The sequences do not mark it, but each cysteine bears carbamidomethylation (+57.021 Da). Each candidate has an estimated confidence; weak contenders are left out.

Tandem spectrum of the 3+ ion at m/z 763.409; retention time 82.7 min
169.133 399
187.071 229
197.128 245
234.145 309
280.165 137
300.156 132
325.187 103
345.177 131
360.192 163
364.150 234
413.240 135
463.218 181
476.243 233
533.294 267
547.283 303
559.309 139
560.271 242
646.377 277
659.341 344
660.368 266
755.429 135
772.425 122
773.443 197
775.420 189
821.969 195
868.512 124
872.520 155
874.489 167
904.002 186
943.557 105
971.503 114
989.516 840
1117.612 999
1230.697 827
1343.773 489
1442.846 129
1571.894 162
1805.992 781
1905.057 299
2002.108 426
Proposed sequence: IQTICLGQAASMAAVLLAGGSAGK
Probability correct: 0.90
Calculated mass: 2287.2028 Da | Share of listed intensity explained: 13% | Bonds covered: 6 of 23 | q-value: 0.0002 | Source protein: ATP-dependent Clp protease proteolytic subunit (clpP, A0A0B7GTQ8) | Residues: 93-116 | Precursor neutral mass: 2287.205 Da | Residues the ladder does not order: I1-A13, G19-K24
Peaks accounted for: 476.24 y6+, 547.28 y7+, 660.37 y8+, 773.44 y9+, 872.52 y10+, 943.56 y11+, 345.18 y4-NH3+, 325.19 b3-H2O+

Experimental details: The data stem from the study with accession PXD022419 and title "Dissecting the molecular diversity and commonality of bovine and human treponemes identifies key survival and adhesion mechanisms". Protease used: trypsin. The instrument was Q Exactive.